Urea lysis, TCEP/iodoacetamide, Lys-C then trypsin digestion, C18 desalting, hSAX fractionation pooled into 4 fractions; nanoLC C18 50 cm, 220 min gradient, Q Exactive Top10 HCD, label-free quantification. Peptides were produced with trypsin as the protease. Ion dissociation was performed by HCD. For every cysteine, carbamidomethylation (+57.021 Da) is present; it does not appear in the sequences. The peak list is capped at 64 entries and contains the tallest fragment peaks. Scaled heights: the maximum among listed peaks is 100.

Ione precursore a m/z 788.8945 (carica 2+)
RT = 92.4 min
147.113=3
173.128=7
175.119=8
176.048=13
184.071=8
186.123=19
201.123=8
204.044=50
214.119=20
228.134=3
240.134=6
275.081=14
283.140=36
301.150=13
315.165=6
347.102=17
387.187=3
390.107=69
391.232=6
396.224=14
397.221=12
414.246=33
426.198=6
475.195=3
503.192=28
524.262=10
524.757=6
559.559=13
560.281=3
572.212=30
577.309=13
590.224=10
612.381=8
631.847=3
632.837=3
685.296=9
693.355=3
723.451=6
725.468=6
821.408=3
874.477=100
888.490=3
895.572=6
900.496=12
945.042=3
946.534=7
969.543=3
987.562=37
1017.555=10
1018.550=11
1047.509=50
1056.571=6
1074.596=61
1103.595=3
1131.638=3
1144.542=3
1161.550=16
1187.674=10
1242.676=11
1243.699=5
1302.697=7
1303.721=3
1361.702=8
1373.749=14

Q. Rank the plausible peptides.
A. (+43.01)-CADLSLSPIYPAAR
ID confidence: confident, 99%

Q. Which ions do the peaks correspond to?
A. 173.128 [int. LS-CO], 175.119 [y1], 176.048 [a1], 201.123 [int. LS], 204.044 [b1], 240.134 [int. PAA], 275.081 [b2], 387.187 [int. ADLS], 390.107 [b3], 397.221 [y4-NH3], 414.246 [y4], 475.195 [a4], 503.192 [b4], 560.281 [y5-NH3], 572.212 [b5-H2O], 577.309 [y5], 590.224 [b5], 685.296 [b6-H2O], 874.477 [y8], 969.543 [y9-H2O], 987.562 [y9], 1074.596 [y10], 1187.674 [y11], 1302.697 [y12], 1373.749 [y13]